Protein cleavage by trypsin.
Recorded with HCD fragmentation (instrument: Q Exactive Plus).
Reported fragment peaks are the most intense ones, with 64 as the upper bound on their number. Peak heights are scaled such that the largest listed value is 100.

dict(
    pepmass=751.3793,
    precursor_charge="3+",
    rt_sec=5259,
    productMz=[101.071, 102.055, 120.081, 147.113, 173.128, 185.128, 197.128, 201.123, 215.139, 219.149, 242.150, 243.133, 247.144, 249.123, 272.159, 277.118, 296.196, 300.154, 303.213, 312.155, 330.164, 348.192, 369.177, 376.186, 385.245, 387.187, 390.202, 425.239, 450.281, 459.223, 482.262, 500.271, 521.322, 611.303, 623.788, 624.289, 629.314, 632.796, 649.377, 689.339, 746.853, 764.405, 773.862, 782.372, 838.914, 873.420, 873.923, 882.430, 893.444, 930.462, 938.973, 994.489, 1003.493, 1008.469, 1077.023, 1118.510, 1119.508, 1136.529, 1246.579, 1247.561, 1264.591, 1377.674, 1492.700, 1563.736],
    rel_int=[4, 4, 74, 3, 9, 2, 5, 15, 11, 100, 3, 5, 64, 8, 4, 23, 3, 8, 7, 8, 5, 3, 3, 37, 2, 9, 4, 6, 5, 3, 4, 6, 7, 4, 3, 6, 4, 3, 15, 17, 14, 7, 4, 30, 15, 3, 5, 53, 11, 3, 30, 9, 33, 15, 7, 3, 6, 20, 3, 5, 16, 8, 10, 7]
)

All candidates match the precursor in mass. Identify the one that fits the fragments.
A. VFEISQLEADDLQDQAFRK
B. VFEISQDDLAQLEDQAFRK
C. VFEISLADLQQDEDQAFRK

Final answer: C, VFEISLADLQQDEDQAFRK. A count of matched b and y ions gives 14 for A, 15 for B and 24 for C.

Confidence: 99%
Assigned peaks: immonium Q 101.071; immonium E 102.055; immonium F 120.081; y1 147.113; internal-IS-CO 173.128; internal-LA 185.128; internal-IS 201.123; internal-EI-CO 215.139; a2 219.149; internal-LQ 242.150; internal-EI 243.133; b2 247.144; internal-FE-CO 249.123; internal-SLA 272.159; internal-FE 277.118; internal-LAD 300.154; y2 303.213; internal-EIS-H2O 312.155; internal-EIS 330.164; a3 348.192; b3 376.186; internal-ISLA 385.245; internal-SLAD 387.187; internal-FEI 390.202; y3 450.281; y4 521.322; y10-H2O++ 623.788; y10-NH3++ 624.289; y10++ 632.796; y5 649.377; y11++ 689.339; y12++ 746.853; y6 764.405; y13-NH3++ 773.862; y13++ 782.372; y14++ 838.914; y15-H2O++ 873.420; y15-NH3++ 873.923; y15++ 882.430; y7 893.444; y16-NH3++ 930.462; y16++ 938.973; y17-H2O++ 994.489; y17++ 1003.493; y8 1008.469; y18++ 1077.023; y9-H2O 1118.510; y9-NH3 1119.508; y9 1136.529; y10-H2O 1246.579; y10-NH3 1247.561; y10 1264.591; y11 1377.674; y12 1492.700; y13 1563.736